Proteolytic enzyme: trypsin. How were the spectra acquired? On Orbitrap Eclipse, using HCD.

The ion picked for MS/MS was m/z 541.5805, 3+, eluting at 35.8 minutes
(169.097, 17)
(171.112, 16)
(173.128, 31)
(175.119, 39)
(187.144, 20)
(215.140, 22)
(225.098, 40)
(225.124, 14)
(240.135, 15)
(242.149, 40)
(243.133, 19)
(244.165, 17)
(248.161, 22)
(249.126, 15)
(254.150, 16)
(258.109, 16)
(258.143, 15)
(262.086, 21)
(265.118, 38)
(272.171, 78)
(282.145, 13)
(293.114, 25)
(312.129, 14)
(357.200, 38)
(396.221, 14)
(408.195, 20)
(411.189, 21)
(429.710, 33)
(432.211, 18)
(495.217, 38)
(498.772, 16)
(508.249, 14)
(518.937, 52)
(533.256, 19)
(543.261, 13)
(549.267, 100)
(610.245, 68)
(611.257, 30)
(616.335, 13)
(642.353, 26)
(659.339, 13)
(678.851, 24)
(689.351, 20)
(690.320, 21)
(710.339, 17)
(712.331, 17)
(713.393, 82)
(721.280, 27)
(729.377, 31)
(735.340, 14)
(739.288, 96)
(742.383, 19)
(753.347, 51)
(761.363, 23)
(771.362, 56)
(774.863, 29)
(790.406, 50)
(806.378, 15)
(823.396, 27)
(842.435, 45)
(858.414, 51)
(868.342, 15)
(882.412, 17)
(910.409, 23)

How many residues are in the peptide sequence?
Its length is 15 residues.

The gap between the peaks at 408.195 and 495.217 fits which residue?
The spacing of 87.022 matches serine (S), whose residue mass is 87.032.

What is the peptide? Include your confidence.
* SHSLTTSGLEDSC(cam)TK (0.99)

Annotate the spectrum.
739.288 y_6, 610.245 y_5, 771.362 b_8, 753.347 b_8-H2O, 225.098 b_2, 495.217 y_4, 721.280 y_6-H2O, 248.161 y_2, 408.195 y_3, 240.135 int. SGL-H2O, 258.143 int. SGL, 312.129 b_3, 508.249 b_5-H2O

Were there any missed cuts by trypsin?
No.

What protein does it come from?
A-kinase anchor protein 1, mitochondrial (Akap1, A0A8C2LIQ2), residues 483 to 497; it is shared, with other genes numbering 1.